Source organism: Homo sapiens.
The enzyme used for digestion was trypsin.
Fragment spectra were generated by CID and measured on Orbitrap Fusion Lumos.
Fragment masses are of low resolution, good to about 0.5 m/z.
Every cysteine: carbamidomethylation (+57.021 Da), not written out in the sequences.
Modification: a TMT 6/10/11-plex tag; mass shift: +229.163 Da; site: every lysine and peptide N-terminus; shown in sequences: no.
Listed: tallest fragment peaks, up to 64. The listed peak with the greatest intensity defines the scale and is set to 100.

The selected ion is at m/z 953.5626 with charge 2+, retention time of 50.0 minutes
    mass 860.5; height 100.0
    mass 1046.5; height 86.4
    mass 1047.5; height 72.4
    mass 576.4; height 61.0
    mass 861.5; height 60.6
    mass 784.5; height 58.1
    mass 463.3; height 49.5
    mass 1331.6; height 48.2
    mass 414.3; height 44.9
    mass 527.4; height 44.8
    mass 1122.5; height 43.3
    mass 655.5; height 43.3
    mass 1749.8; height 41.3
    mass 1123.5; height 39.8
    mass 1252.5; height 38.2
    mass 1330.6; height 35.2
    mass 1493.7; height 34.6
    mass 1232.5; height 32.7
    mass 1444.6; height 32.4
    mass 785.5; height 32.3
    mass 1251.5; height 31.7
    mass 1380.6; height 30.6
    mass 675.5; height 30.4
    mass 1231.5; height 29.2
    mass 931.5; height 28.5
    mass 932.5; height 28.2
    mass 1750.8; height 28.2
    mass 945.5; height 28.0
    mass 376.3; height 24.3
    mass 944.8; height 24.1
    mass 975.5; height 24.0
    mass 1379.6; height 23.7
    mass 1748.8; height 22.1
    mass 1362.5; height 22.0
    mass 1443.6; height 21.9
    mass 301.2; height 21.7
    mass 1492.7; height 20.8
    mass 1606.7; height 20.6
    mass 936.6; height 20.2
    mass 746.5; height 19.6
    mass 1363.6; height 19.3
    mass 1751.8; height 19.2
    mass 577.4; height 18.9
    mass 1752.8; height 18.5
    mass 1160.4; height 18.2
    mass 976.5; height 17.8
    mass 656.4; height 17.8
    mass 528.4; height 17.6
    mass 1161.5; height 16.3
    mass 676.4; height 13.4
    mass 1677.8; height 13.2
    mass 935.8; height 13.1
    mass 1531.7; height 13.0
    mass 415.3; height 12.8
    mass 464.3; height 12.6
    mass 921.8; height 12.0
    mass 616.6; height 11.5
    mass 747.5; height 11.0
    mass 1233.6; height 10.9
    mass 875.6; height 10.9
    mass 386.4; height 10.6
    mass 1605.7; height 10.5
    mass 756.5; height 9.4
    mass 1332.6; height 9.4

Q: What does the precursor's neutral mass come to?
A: In daltons, 1905.111, from (m/z − 1.00728) × 2.

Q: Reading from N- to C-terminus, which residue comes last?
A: K, that is, lysine.

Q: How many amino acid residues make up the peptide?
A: The peptide is 13 residues long.

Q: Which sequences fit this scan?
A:
1. ALLQEFDNAVLSK: 0.99

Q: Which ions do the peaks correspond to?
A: b1 = 301.2, y1 = 376.3, a2 = 386.4, b2 = 414.3, b2 isotope = 415.3, y2 = 463.3, y2 isotope = 464.3, b3 = 527.4, b3 isotope = 528.4, y3 = 576.4, y3 isotope = 577.4, b4 = 655.5, b4 isotope = 656.4, y4 = 675.5, y4 isotope = 676.4, y5 = 746.5, y5 isotope = 747.5, a5 = 756.5, b5 = 784.5, b5 isotope = 785.5, y6 = 860.5, y6 isotope = 861.5, b6 = 931.5, precursor-18^2+ = 944.8, y7 = 975.5, y7 isotope = 976.5, b7 = 1046.5, b7 isotope = 1047.5, y8 = 1122.5, b8 = 1160.4, b8 isotope = 1161.5, b9 = 1231.5, y9 = 1251.5, b10 = 1330.6, y10 = 1379.6, b11 = 1443.6, y11 = 1492.7, y12 = 1605.7

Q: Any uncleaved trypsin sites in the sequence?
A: No, none.

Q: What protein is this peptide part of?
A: Kinesin-like protein KIF23 (KIF23, Q02241), residues 524 to 536.

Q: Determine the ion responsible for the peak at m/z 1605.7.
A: The peak at m/z 1605.7 comes from y12, that is, the last 12 residues (LLQEFDNAVLSK), charge 1+.